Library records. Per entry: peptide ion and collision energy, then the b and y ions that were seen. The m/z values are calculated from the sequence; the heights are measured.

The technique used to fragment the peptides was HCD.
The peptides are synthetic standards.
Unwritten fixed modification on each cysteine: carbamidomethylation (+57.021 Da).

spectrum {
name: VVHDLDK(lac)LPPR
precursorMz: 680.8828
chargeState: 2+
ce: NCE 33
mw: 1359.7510
175.119;999 y1
199.144;45 b2
272.172;108 y2
336.203;179 b3
369.224;495 y3
451.230;121 b4
482.309;74 y4
581.814;849 y9(2+)
631.349;80 y10(2+)
682.425;180 y5
797.452;206 y6
879.457;81 b7
910.536;391 y7
1025.563;642 y8
1162.621;220 y9
}

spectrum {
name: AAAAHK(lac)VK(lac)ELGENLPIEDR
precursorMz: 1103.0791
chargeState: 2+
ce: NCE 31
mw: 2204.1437
175.119;999 y1
214.119;157 b3
285.156;120 b4
290.146;237 y2
419.188;118 y3
422.215;400 b5
532.273;59 y4
582.325;23 b10(2+)
622.331;410 b6
629.325;614 y5
721.399;302 b7
732.378;44 b13(2+)
856.452;157 y7
921.515;135 b8
961.005;191 y15(2+)
985.495;158 y8
1032.042;61 y17(2+)
1042.516;242 y9
1050.558;149 b9
1163.642;167 b10
1220.663;24 b11
1284.643;214 y11
1349.706;85 b12
1463.749;32 b13
1484.759;222 y12
1576.833;287 b14
1583.828;175 y13
1786.970;21 b16
}

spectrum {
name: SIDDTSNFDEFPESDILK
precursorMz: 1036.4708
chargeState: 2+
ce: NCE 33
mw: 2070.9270
147.113;999 y1
201.123;110 b2
260.197;822 y2
316.150;190 b3
373.281;444 y3
431.177;276 b4
532.225;97 b5
704.383;880 y6
}

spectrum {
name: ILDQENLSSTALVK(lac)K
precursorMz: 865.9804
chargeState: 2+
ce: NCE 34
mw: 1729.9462
147.113;297 y1
227.175;268 b2
342.202;176 b3
347.229;999 y2
446.297;310 y3
470.261;123 b4
559.381;175 y4
599.304;107 b5
630.419;238 y5
713.346;108 b6
731.466;165 y6
818.498;266 y7
905.530;795 y8
1018.614;298 y9
1132.657;444 y10
1261.700;278 y11
1389.758;149 y12
1504.785;194 y13
}

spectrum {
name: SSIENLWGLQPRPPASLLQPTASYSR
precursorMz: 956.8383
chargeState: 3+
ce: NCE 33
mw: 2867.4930
175.119;269 y1
288.155;64 b3
425.214;70 y3
644.325;230 b6
781.384;213 y7
870.973;599 y16(2+)
887.426;127 b8
935.003;233 y17(2+)
991.545;112 y18(2+)
1020.055;700 y19(2+)
1113.095;999 y20(2+)
1169.637;156 y21(2+)
1226.658;199 y22(2+)
1487.785;115 y14
}

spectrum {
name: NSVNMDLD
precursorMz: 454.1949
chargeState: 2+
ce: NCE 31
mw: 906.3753
134.045;999 y1
202.082;367 b2
247.129;239 y2
301.151;380 b3
415.194;294 b4
546.234;215 b5
661.261;144 b6
706.308;30 y6
774.345;333 b7
}

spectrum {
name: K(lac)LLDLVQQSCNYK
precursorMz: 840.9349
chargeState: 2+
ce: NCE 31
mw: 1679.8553
147.113;127 y1
310.176;145 y2
314.207;999 b2
424.219;149 y3
427.292;688 b3
505.798;6 b8(2+)
513.737;4 y8(2+)
542.318;549 b4
549.314;7 b9(2+)
584.250;20 y4
655.403;169 b5
671.282;1 y5
754.471;79 b6
767.882;4 b12(2+)
882.529;19 b7
1010.588;10 b8
1139.551;2 y9
1367.662;2 y11
}

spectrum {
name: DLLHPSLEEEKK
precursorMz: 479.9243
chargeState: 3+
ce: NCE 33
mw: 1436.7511
147.113;146 y1
229.118;209 b2
240.134;101 b4(2+)
275.208;201 y2
342.202;15 b3
404.250;76 y3
479.261;143 b4
480.256;267 y8(2+)
533.293;159 y4
548.785;146 y9(2+)
576.314;13 b5
605.327;49 y10(2+)
646.330;28 b11(2+)
662.336;165 y5
663.346;142 b6
775.420;58 y6
776.430;57 b7
862.452;156 y7
905.473;29 b8
959.504;999 y8
}

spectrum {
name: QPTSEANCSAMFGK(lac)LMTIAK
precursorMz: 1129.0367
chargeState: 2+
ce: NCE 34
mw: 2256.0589
147.113;818 y1
218.150;999 y2
226.119;354 b2
331.234;294 y3
432.282;466 y4
563.322;295 y5
676.406;368 y6
}

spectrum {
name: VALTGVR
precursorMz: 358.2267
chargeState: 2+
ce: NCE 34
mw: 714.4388
171.113;422 b2
175.119;957 y1
274.187;90 y2
331.209;301 y3
432.257;808 y4
442.266;13 b5
545.341;999 y5
616.378;914 y6
}

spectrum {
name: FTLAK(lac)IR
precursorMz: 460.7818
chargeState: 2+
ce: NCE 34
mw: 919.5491
175.119;174 y1
249.123;112 b2
280.182;6 y4(2+)
288.203;75 y2
317.184;4 b5(2+)
336.724;16 y5(2+)
362.207;10 b3
488.319;219 y3
559.356;720 y4
672.440;999 y5
773.488;364 y6
}